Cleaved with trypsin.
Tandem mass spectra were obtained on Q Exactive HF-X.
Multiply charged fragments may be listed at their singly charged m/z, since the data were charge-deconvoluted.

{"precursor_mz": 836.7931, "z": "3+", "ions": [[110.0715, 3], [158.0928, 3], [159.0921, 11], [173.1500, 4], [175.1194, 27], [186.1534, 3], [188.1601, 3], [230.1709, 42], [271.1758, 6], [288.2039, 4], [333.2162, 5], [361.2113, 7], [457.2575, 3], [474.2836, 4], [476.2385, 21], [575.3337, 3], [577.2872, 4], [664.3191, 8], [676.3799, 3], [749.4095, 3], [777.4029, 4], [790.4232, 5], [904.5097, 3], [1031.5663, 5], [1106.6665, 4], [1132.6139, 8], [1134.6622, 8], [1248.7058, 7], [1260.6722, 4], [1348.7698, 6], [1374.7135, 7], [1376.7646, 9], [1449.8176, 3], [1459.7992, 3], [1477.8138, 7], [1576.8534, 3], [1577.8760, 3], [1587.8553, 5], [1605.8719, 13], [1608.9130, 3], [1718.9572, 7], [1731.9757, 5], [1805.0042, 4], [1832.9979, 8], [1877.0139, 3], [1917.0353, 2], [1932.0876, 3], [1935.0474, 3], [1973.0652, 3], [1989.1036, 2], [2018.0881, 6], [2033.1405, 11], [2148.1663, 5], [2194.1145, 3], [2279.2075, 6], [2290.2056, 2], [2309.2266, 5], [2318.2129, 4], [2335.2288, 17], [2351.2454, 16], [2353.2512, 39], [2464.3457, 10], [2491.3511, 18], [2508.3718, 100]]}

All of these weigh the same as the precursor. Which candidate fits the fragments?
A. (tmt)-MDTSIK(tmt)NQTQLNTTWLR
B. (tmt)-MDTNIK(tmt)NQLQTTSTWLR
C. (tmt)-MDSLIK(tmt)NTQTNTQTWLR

Answer A: (tmt)-MDTSIK(tmt)NQTQLNTTWLR.

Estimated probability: 99%
Assignments: 158.09 -> y1-NH3+, 159.09 -> Imm-W, 175.12 -> y1+, 230.17 -> whole tag, 271.18 -> y2-NH3+, 288.20 -> y2+, 333.22 -> a1+, 361.21 -> b1+, 457.26 -> y3-NH3+, 474.28 -> y3+, 476.24 -> b2+, 575.33 -> y4+, 577.29 -> b3+, 664.32 -> b4+, 676.38 -> y5+, 749.41 -> a5+, 777.40 -> b5+, 790.42 -> y6+, 1031.57 -> y8+, 1106.67 -> a6+, 1132.61 -> y9+, 1134.66 -> b6+, 1248.71 -> b7+, 1260.67 -> y10+, 1348.77 -> a8+, 1374.71 -> y11+, 1376.76 -> b8+, 1449.82 -> a9+, 1459.80 -> b9-H2O+, 1477.81 -> b9+, 1577.88 -> a10+, 1587.86 -> b10-H2O+, 1605.87 -> b10+, 1718.96 -> b11+, 1731.98 -> y12+, 1805.00 -> a12+, 1833.00 -> b12+, 1917.04 -> b13-NH3+, 1932.09 -> y14+, 2033.14 -> y15+, 2148.17 -> y16+, 2508.37 -> precursor+